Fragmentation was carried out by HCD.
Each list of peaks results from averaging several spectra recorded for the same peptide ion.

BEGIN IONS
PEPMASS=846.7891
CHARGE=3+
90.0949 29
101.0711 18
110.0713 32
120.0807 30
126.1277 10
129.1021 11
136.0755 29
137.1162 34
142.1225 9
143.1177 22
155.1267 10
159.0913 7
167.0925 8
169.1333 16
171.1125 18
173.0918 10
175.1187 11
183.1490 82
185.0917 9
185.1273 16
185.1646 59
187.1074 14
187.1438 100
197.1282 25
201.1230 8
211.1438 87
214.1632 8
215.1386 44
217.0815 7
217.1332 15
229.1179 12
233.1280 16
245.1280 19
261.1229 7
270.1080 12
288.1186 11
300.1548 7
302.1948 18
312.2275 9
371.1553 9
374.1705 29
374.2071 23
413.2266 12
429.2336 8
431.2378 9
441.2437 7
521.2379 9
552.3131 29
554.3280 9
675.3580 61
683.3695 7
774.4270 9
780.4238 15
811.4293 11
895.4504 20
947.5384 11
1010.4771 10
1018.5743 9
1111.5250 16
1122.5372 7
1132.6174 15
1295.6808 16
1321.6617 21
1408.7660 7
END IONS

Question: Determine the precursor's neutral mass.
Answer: 2537.345 Da, calculated as (m/z − 1.00728) × 3.

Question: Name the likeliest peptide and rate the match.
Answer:
1) TIVDVLDATTTLYNAK[+8.0142]QELANAR[+10.0083]: very high

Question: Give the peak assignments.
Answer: 187.1438 is a2; 215.1386 is b2; 136.0755 is imm(Y); 197.1282 is b2-H2O; 101.0711 is imm(Q); 1295.6808 is y11; 185.1273 is y1; 1132.6174 is y10; 270.1080 is int. DAT-H2O; 811.4293 is y7; 947.5384 is y8; 288.1186 is int. DAT; 1018.5743 is y9; 554.3280 is y5; 429.2336 is b4; 683.3695 is y6; 300.1548 is int. LDA; 1408.7660 is y12; 441.2437 is y4